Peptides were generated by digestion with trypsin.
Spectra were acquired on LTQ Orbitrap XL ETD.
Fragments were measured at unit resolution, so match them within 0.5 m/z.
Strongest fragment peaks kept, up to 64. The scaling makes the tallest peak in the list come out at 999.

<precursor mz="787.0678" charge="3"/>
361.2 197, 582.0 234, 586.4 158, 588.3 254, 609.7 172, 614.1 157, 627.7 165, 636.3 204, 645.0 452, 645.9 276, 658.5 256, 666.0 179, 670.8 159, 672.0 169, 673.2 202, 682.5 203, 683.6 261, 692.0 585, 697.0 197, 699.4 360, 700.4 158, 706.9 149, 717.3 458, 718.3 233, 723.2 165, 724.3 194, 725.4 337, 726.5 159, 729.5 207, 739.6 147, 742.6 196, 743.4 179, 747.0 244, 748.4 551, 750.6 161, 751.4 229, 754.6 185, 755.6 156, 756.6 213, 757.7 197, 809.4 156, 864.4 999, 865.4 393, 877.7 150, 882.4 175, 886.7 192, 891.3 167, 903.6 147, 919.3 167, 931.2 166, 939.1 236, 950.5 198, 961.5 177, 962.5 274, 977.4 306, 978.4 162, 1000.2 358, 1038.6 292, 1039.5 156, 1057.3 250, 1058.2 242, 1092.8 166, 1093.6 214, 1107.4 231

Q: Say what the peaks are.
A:
361.2  y3
588.3  y5
692.0  b13^2
717.3  y6
718.3  y6+i
725.4  b7
726.5  b7+i
748.4  b14^2
864.4  y7
865.4  y7+i
886.7  b16^2
950.5  b17^2
977.4  y8
978.4  y8+i
1000.2  b18^2
1038.6  b10
1039.5  b10+i

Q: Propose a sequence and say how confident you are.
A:
1. IDGSRPVDVVSQEIFEQVDAR	0.99

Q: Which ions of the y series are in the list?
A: y3, y5, y6, y7 and y8.

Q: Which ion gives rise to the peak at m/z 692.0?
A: The identity of the m/z 692.0 peak is b13^2: the first 13 residues (IDGSRPVDVVSQE), charge 2+.